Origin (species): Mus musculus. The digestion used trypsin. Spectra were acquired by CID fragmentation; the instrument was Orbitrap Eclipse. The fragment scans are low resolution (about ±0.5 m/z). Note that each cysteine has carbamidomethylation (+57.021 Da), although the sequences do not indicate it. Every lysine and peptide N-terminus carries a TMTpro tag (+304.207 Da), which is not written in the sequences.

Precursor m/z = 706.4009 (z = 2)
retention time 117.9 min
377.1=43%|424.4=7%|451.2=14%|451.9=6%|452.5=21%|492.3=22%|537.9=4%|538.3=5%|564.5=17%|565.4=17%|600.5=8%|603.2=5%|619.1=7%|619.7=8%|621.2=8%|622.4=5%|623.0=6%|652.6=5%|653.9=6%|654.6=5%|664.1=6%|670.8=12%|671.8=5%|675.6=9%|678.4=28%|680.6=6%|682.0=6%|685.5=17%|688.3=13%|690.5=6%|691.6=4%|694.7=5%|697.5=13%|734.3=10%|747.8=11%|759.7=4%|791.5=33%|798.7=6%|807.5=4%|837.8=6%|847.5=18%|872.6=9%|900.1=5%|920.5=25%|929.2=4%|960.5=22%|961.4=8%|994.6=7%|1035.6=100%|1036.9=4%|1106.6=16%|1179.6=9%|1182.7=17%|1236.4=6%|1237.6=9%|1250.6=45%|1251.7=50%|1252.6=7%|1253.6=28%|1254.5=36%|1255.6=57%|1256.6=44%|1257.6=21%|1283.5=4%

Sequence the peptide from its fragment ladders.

Precursor m/z 706.4009 at 2+ works out to 1410.787 Da neutral mass.

y-ion series, C-terminus onward, starting at 19.018 (water plus a proton):
y 377.1: +358.1 = residues not identified by this step
y 492.3: +115.2 = D
y 621.2: +128.9 = E
y 734.3: +113.1 = L/I
y 847.5: +113.2 = L/I
y 960.5: +113.0 = L/I
Step from the last y ion to MH+: 451.3 = F with the terminal +304.21

b ladder, read from the N-terminal end, beginning with a proton (1.007):
b2 565.4: +564.4 = a mass that would fit E + M, or F + L/I, or L/I + M(+15.99), or P + Y, after taking off the terminal +304.21
b3 678.4: +113.0 = L/I
b4 791.5: +113.1 = L/I
b5 920.5: +129.0 = E
b6 1035.6: +115.1 = D
b7 1106.6: +71.0 = A
b8 1237.6: +131.0 = M
Spacing between the final b ion and MH+ minus water: 156.2 = R

Match = FLLLEDAMR, mass (calc.) = 1410.787 Da. Telling L from I takes more than these masses.

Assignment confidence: 0.99
Ions assigned: 377.1 (y3), 492.3 (y4), 621.2 (y5), 734.3 (y6), 847.5 (y7), 960.5 (y8), 565.4 (b2), 678.4 (b3), 791.5 (b4), 920.5 (b5), 1035.6 (b6), 1106.6 (b7), 1237.6 (b8), 603.2 (y5-H2O), 697.5 (prec-H2O 2+), 961.4 (y8 13C)